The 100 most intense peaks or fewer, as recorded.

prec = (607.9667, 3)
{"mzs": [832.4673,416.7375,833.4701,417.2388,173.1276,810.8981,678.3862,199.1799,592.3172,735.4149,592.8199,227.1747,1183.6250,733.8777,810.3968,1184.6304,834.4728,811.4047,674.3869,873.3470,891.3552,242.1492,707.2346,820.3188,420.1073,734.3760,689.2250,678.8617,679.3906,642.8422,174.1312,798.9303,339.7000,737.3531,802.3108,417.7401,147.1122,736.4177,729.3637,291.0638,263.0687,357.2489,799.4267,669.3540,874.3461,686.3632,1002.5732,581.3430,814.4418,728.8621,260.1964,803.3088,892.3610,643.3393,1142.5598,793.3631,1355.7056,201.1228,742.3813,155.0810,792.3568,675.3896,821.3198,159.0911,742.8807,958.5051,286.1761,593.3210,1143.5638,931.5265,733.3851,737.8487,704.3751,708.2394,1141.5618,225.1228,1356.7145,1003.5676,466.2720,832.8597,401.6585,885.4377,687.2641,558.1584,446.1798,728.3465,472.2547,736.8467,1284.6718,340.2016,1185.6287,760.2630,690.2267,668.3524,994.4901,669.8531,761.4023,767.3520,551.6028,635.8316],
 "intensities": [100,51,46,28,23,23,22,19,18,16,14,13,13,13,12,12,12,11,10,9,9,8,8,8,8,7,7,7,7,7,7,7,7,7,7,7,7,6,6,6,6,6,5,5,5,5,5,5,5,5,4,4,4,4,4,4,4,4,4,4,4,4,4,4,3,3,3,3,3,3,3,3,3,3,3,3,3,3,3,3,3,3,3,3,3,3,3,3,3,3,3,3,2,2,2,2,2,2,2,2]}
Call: C(cm)EEWTIAVPGPPHSLK - 99%
Modified residues: carboxymethylation on C1
Mass error: +0.9 ppm
Explained intensity: 54%
Bond coverage: 11 of 15
Measured neutral mass: 1820.878 Da
Fragment annotation: 147.1122 -> y1 +K, 260.1964 -> y2 +L, 581.3430 -> y5 +PHS, 339.7000 -> y6 2+ +P, 735.4149 -> y7 +G, 832.4673 -> y8 +P, 416.7375 -> y8 2+, 466.2720 -> y9 2+ +V, 1002.5732 -> y10 +A, 291.0638 -> b2 +C(cm)E, 420.1073 -> b3 +E, 707.2346 -> b5 +WT, 820.3188 -> b6 +I, 891.3552 -> b7 +A, 689.2250 -> b5-H2O, 802.3108 -> b6-H2O, 873.3470 -> b7-H2O, 263.0687 -> a2, 155.0810 -> internal PG, 173.1276 -> internal SL-CO, 201.1228 -> internal SL, 286.1761 -> internal TIA, 472.2547 -> internal WTIA, 159.0911 -> imm(W), 174.1312 -> internal SL-CO isotope, 340.2016 -> y6 2+ isotope, 417.2388 -> y8 2+ isotope, 417.7401 -> y8 2+ 2nd isotope, 690.2267 -> b5-H2O isotope, 708.2394 -> b5 isotope, 736.4177 -> y7 isotope, 803.3088 -> b6-H2O isotope, 821.3198 -> b6 isotope, 833.4701 -> y8 isotope, 834.4728 -> y8 2nd isotope, 874.3461 -> b7-H2O isotope, 892.3610 -> b7 isotope, 1003.5676 -> y10 isotope

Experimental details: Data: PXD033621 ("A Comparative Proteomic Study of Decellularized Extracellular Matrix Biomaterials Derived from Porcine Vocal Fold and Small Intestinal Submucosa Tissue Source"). Sample origin: Sus scrofa. Conditions of this sample: material: vocal fold; treatment: native (not decellularized). Proteins were digested with trypsin. MS instrument: Orbitrap Fusion.